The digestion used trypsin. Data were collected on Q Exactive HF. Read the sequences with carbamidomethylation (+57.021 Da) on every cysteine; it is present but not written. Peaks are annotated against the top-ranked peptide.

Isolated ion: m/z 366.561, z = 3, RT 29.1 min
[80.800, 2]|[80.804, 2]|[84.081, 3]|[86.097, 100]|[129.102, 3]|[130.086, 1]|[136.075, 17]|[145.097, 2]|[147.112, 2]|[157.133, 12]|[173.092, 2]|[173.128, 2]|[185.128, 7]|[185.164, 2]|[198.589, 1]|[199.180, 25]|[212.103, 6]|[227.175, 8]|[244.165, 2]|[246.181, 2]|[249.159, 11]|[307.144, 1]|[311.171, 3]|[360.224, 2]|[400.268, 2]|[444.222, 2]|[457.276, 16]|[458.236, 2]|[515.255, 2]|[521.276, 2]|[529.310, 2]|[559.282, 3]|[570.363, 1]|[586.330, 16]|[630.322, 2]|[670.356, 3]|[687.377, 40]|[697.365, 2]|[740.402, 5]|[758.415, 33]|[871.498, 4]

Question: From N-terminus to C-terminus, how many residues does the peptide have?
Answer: Number of residues: 10.

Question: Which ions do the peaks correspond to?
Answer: y1 +K = 147.112; y2 +P = 244.165; y3 +R = 400.268; y4 +E = 529.310; y5 +G = 586.330; y6 +T = 687.377; y7 +A = 758.415; y8 +L = 871.498; b2 +II = 227.175; y1-H2O = 129.102; y1-NH3 = 130.086; y6-NH3 = 670.356; y7-H2O = 740.402; a2 = 199.180; AT-CO internal = 145.097; LA-CO internal = 157.133; AT internal = 173.092; LA internal = 185.128; TGER internal = 444.222; Imm-K-NH3 = 84.081; Imm-L/I = 86.097

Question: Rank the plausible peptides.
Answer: IILATGERPK (confidence 0.99)